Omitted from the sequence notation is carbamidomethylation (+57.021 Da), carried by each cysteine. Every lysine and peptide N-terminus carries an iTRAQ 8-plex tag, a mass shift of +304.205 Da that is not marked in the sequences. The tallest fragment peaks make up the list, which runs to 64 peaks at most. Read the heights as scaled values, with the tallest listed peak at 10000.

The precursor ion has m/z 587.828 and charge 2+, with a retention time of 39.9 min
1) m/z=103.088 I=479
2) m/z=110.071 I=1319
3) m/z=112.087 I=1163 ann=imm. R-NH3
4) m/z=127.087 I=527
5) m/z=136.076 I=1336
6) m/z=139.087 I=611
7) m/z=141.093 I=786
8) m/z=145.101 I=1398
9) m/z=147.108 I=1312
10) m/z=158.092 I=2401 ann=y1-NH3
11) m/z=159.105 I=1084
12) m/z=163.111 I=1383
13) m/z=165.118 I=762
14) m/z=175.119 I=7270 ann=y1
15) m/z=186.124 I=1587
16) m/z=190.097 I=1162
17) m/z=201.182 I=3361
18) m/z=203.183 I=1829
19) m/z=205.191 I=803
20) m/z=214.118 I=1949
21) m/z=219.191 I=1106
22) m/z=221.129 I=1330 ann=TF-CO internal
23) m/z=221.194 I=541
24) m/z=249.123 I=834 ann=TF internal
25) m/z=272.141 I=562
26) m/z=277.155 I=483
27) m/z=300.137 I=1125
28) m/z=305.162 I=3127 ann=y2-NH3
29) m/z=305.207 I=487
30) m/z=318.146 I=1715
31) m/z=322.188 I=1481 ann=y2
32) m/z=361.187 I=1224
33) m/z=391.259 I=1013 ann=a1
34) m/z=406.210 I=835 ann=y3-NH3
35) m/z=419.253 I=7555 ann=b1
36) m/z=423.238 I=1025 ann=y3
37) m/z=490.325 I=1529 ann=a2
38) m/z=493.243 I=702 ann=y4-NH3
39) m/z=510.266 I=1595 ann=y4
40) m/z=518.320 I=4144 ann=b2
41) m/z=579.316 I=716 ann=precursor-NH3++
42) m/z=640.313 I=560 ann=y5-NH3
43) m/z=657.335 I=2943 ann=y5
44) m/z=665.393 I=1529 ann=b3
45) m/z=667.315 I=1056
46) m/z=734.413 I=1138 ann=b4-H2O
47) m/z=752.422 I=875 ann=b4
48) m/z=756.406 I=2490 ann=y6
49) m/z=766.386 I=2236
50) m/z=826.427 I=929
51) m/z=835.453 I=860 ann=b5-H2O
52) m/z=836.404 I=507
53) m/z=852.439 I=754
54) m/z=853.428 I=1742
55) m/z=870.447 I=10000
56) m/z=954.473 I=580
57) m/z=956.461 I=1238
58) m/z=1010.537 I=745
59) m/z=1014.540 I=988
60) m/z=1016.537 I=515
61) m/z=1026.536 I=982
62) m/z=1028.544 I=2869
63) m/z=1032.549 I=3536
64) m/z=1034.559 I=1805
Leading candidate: NVFSTFR
Conf.: very high
PTMs: only the fixed ones
Elemental formula: C47[13C]7H83N14[15N]O14
Share of listed intensity explained: 44%
Cleavages seen: 6 of 6
Observed mass: 1173.641 Da
Order taken from the database: none

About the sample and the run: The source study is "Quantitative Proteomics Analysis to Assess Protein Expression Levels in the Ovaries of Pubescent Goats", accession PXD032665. The sample is from Capra hircus. Enzymatic digestion was performed using trypsin. Mass spectrometer used: Q Exactive HF.